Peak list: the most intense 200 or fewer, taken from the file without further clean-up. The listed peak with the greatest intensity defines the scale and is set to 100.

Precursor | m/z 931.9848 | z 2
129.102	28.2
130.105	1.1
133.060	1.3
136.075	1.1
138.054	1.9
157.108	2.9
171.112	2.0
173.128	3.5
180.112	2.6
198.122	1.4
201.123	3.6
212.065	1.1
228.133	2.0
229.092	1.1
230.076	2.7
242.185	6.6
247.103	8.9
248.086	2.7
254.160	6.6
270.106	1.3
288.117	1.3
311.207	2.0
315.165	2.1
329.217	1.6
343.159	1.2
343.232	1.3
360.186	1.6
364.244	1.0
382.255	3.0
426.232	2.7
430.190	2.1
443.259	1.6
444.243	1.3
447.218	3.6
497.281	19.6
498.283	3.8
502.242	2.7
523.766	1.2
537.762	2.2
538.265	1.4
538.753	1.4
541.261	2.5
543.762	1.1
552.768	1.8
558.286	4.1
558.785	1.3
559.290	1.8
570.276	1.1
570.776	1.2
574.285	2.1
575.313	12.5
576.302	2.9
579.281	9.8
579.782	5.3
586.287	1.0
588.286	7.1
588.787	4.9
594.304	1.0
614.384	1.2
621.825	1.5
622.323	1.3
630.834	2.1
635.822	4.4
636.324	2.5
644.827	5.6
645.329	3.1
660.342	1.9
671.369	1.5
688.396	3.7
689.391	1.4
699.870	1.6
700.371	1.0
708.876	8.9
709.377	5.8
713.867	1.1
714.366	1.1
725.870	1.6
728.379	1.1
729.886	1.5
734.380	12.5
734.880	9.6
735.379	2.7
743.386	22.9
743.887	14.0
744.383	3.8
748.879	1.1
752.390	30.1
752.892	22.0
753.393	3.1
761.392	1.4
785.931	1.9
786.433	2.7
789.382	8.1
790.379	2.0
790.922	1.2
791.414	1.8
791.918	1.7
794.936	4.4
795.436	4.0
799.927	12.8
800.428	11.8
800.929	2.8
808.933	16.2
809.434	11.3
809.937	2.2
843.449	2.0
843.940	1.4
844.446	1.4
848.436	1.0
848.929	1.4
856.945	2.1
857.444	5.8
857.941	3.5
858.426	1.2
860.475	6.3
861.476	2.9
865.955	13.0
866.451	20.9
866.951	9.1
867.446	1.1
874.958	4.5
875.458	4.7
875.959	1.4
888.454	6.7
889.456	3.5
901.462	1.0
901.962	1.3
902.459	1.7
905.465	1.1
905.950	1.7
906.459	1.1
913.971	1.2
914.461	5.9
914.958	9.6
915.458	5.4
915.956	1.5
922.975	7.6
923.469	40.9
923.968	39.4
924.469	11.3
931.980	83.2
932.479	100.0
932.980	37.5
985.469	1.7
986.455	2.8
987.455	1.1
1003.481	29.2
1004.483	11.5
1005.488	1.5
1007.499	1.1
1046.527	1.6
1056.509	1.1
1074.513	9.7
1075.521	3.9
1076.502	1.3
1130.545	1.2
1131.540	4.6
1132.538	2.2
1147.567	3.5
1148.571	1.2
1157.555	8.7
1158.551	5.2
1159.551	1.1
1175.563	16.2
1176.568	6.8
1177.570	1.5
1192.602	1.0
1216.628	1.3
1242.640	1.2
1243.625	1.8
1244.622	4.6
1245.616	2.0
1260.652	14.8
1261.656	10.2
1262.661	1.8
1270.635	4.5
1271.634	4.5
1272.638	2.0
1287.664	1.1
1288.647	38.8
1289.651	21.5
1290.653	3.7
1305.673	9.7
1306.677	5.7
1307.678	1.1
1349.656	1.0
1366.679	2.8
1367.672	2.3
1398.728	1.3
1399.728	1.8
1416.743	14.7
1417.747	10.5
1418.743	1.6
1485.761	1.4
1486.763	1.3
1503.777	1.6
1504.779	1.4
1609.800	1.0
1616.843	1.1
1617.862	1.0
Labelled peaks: 133.06 y1, 136.08 Imm-Y, 173.13 int SL-CO, 201.12 int SL, 228.13 int LN, 229.09 y2-H2O, 230.08 y2-NH3, 242.19 int LK, 247.10 y2, 254.16 b2, 270.11 int DAT-H2O, 288.12 int DAT, 311.21 int LKS-H2O, 315.17 int SLN, 329.22 int LKS, 343.16 y3-NH3, 343.23 int TLK, 360.19 y3, 364.24 b3-H2O, 382.26 b3, 430.19 y4-NH3, 443.26 int KSLN, 447.22 y4, 497.28 b4, 498.28 b4 iso1, 502.24 b8++, 537.76 b9++, 538.27 b9++ iso1, 558.29 y5-NH3, 559.29 y5-NH3 iso1, 575.31 y5, 579.28 b10-H2O++, 579.78 b10-H2O++ iso1, 588.29 b10++, 588.79 b10++ iso1, 635.82 b11-H2O++, 636.32 b11-H2O++ iso1, 644.83 b11++, 645.33 b11++ iso1, 660.34 b5, 671.37 y6-NH3, 688.40 y6, 699.87 b12-H2O++, 700.37 b12-H2O++ iso1, 708.88 b12++, 709.38 b12++ iso1, 743.39 b13-H2O++, 743.89 b13-H2O++ iso1, 744.38 b13-H2O++ iso2, 752.39 b13++, 752.89 b13++ iso1, 753.39 b13++ iso2, 761.39 a6, 789.38 b6, 790.38 b6 iso1, 799.93 b14-H2O++, 800.43 b14-H2O++ iso1, 800.93 b14-H2O++ iso2, 808.93 b14++, 809.43 b14++ iso1, 809.94 b14++ iso2, 843.45 y8-NH3, 844.45 y8-NH3 iso1, 856.95 b15-H2O++, 857.44 b15-NH3++, 857.94 b15-NH3++ iso1, 860.48 y8, 861.48 y8 iso1, 865.96 b15++, 866.45 b15++ iso1, 866.95 b15++ iso2, 867.45 b15++ iso3, 888.45 b7, 889.46 b7 iso1, 922.98 precursor-H2O++, 923.47 precursor-NH3++, 923.97 precursor-NH3++ iso1, 924.47 precursor-NH3++ iso2, 931.98 precursor++, 932.48 precursor++ iso1, 932.98 precursor++ iso2, 985.47 b8-H2O, 986.46 b8-NH3, 987.46 b8-NH3 iso1, 1003.48 b8, 1004.48 b8 iso1, 1005.49 b8 iso2, 1046.53 a9, 1056.51 b9-H2O, 1074.51 b9, 1075.52 b9 iso1, 1147.57 a10, 1148.57 a10 iso1, 1157.56 b10-H2O, 1158.55 b10-H2O iso1, 1159.55 b10-H2O iso2, 1175.56 b10, 1176.57 b10 iso1, 1177.57 b10 iso2, 1260.65 a11, 1261.66 a11 iso1, 1262.66 a11 iso2, 1270.64 b11-H2O, 1271.63 b11-H2O iso1, 1272.64 b11-H2O iso2, 1288.65 b11, 1289.65 b11 iso1, 1290.65 b11 iso2, 1349.66 y12-NH3, 1366.68 y12, 1367.67 y12 iso1, 1398.73 b12-H2O, 1399.73 b12-NH3, 1416.74 b12, 1417.75 b12 iso1, 1418.74 b12 iso2, 1485.76 b13-H2O, 1486.76 b13-H2O iso1, 1503.78 b13, 1504.78 b13 iso1, 1609.80 y14, 1616.84 b14
Best match: RPKDYEVDATLKSLNN
Assignment confidence: firm
Modifications: none
Monoisotopic mass: 1861.9534 Da
Error: +0.9 ppm
Share of listed intensity explained: 82%
Cleavages seen: 14 of 15
Species: Homo sapiens

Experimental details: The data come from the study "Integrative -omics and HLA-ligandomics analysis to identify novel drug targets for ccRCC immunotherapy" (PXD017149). The sample material stems from Homo sapiens. Recorded for this sample: material: tumor tissue; clinical group: clear cell renal cell carcinoma; extract: HLA class II peptides (Tü39 and L243 immunoprecipitation). Protease treatment was omitted before the peptides were measured. The instrument was LTQ Orbitrap, and the fragmentation method was HCD.